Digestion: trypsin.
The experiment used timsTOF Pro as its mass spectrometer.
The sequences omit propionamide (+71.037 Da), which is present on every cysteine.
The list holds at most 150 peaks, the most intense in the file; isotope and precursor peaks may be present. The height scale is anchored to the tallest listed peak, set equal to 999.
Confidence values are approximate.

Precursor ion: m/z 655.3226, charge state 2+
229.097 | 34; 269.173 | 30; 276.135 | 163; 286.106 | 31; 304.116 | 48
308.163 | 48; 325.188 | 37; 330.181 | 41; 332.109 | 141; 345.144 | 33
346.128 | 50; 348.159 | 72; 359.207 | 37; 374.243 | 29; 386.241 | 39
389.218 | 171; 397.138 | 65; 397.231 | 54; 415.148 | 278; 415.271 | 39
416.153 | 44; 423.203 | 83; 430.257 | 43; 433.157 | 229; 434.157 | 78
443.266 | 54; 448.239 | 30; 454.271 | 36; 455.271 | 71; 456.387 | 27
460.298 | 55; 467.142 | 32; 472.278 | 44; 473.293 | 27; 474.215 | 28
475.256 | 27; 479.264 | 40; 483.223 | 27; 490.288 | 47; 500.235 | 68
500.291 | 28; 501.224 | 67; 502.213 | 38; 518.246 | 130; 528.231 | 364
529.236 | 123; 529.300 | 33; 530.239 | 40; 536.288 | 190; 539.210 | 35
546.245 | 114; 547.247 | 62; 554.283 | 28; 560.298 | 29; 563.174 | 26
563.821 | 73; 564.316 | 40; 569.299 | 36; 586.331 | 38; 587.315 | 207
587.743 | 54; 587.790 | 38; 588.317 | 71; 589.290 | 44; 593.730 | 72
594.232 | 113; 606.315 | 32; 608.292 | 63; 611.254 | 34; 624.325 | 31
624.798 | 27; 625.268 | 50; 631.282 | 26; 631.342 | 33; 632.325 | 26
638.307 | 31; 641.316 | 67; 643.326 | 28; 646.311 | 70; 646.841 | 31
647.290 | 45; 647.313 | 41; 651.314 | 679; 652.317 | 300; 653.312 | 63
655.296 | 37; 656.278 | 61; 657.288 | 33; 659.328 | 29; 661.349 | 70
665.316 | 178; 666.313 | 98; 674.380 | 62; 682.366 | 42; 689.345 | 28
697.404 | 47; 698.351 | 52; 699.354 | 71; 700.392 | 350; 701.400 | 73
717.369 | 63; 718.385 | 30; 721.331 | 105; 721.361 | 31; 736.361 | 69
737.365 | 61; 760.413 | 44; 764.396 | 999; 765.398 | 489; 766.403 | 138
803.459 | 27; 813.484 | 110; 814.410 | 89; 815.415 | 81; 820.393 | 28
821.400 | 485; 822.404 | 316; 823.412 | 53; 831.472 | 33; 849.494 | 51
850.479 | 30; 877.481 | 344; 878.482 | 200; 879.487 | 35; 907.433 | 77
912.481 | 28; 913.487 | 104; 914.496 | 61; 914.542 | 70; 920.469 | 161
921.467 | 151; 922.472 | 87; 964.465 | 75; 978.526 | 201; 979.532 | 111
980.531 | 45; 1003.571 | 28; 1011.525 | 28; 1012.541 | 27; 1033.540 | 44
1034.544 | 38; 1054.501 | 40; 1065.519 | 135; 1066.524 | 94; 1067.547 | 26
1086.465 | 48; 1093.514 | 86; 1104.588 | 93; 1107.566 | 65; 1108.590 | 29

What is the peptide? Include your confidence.
SDETLIDIM[Oxidation]TR - 0.99

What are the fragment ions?
y3	423.203
y4	536.288
y5	651.314
y6	764.396
y7	877.481
y8	978.526
y9	1107.566
b3	332.109
b4	433.157
b5	546.245
b6	659.328
y3-CH4SO	359.207
y5-CH4SO	587.315
y7-CH4SO	813.484
b4-H2O	415.148
b5-H2O	528.231
b6-H2O	641.316
a3	304.116
a5	518.246
precursor-H2O++	646.311
int DET	346.128
b4-H2O isotope	416.153
b4 isotope	434.157
b5-H2O isotope	529.236
b5-H2O 2nd isotope	530.239
b5 isotope	547.247
y5-CH4SO isotope	588.317
y5 isotope	652.317
y6 isotope	765.398
y6 2nd isotope	766.403
y7 isotope	878.482
y7 2nd isotope	879.487
y8 isotope	979.532
y8 2nd isotope	980.531

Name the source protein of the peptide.
Hexokinase-1 (HK1, P19367), residues 32 to 42.

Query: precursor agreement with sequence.
The m/z should be 655.3188 in theory, so the error is +5.7 ppm.

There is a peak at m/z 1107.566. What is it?
mz=1107.566; ion=y9; description=the last 9 residues (ETLIDIMTR), charge 1+